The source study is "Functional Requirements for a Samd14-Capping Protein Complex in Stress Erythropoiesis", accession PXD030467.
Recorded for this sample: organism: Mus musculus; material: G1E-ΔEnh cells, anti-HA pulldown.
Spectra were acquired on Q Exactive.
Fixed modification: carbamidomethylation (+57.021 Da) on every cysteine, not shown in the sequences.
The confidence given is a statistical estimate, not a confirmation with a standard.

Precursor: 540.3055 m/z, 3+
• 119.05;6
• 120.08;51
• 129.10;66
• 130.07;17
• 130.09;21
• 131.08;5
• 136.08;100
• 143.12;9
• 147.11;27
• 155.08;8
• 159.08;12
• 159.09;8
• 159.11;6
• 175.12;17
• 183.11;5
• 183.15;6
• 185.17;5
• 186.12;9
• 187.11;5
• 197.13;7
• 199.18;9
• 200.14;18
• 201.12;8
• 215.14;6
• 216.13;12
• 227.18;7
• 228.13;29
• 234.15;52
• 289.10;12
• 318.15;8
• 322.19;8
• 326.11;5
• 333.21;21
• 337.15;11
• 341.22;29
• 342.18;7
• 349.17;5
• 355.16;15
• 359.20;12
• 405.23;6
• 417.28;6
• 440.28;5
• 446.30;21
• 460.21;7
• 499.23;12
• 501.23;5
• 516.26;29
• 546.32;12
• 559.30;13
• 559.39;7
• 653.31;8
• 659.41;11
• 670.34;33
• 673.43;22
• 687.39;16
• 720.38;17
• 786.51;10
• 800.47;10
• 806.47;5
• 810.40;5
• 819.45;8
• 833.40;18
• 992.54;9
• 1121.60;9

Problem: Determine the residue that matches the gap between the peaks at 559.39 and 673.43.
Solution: Between the peaks lies a gap of 114.04, matching asparagine (N), for which the residue mass is 114.04.

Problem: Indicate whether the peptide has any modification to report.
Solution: The answer is no.

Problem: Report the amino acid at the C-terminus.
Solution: That is lysine (K).

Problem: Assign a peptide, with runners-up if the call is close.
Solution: KVCQPGYLNILVSK (99%)

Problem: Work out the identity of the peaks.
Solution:
147.11  y1 +K
234.15  y2 +S
333.21  y3 +V
446.30  y4 +L
559.39  y5 +I
673.43  y6 +N
786.51  y7 +L
516.26  b4
670.34  b6 +PG
833.40  b7 +Y
129.10  y1-H2O
130.09  y1-NH3
216.13  y2-H2O
215.14  y4-NH3++
499.23  b4-NH3
653.31  b6-NH3
155.08  internal-PG
159.11  internal-VS-CO
187.11  internal-VS
199.18  internal-IL-CO
200.14  internal-LN-CO
227.18  internal-IL
228.13  internal-LN
289.10  internal-CQ
318.15  internal-PGY
341.22  internal-LNI
440.28  internal-NILV
136.08  immonium Y

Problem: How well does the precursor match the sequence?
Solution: +2.1 ppm, based on a calculated m/z of 540.3044.

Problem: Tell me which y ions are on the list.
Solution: y1, y2, y3, y4, y5, y6 and y7.

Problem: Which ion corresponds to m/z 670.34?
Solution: The peak at m/z 670.34 is b6: the first 6 residues (KVCQPG), charge 1+.